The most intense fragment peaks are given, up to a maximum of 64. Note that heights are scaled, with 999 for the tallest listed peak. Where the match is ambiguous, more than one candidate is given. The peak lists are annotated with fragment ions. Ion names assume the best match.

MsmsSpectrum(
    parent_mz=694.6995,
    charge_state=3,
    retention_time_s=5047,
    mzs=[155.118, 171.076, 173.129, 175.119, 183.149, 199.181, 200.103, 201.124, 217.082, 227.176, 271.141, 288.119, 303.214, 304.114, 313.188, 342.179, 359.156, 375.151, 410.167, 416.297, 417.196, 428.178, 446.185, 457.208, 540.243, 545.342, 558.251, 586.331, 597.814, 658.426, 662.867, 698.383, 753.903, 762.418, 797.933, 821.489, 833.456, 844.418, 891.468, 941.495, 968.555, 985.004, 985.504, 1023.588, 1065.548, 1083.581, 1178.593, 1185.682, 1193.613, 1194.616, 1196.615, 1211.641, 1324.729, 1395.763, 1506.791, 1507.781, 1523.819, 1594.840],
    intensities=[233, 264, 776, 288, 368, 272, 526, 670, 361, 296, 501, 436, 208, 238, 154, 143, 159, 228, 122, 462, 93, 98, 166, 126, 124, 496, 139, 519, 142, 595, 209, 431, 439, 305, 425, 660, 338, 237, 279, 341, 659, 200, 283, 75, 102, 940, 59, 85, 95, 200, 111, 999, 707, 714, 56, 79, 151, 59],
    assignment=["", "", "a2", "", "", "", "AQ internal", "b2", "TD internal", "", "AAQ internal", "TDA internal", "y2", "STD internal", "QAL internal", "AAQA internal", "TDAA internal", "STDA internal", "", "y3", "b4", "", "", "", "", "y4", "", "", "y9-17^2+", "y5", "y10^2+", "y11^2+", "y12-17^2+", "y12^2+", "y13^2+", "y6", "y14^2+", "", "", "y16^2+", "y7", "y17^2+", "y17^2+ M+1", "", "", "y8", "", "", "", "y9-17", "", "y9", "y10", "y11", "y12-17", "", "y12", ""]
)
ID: LSTDAAQALQDFYLELRK - 99%
Monoisotopic mass: 2081.0793 Da
Precursor mass error: -1.3 ppm
Intensity explained: 77%
Backbone bonds with an ion: 15 of 17
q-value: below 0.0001
From protein: DNA helicase MCM8 (Mcm8, Q9CWV1)
Position in protein: 674-691

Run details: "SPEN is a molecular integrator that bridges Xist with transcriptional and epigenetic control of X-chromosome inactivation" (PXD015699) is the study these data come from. The sample was obtained from Mus musculus. Sample details: material: nuclear extract; extract: GFP-trap immunoprecipitate. Cleaved with trypsin. Mass spectrometer: Q Exactive HF-X. Fragmentation method: HCD.